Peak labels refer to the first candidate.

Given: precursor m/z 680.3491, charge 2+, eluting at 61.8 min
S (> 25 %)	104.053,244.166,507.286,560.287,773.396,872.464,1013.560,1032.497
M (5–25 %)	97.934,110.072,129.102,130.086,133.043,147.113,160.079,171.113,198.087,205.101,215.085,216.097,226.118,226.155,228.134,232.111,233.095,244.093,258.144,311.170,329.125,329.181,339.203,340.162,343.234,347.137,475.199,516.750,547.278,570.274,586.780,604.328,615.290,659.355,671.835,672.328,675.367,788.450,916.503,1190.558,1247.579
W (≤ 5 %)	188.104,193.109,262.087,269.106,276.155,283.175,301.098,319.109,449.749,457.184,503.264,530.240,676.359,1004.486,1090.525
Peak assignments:
- 1013.560: y9+
- 507.286: y9++
- 104.053: imm(M)
- 675.367: y6+
- 788.450: y7+
- 129.102: y1-H2O+
- 147.113: y1+
- 233.095: b2+
- 329.125: b3-H2O+
- 215.085: b2-H2O+
- 205.101: a2+
- 604.328: y5+
- 671.835: precursor-NH3++
- 339.203: int. PQL
- 329.181: y6-H2O++
- 258.144: y2-H2O+
- 916.503: y8+
- 130.086: y1-NH3+
- 347.137: b3+
- 340.162: int. NPQ
- 276.155: y2+
- 449.749: y8-H2O++
Proposed peptides: {"MTNPQLANTLEK": 0.99}
Error: -2.0 ppm
Intensity explained: 36%
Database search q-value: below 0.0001
Protein match: Gamma-glutamyltransferase (NEMVEDRAFT_v1g112072, A7SBB1)
Location: 166-177
Neutral mass: 1358.684 Da

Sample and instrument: The sample originates from Nematostella vectensis. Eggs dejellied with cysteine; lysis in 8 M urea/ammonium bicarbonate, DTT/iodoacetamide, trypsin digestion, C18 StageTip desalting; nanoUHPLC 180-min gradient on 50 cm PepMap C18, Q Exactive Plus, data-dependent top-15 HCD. The sample was digested using trypsin. Precursor fragmentation: HCD.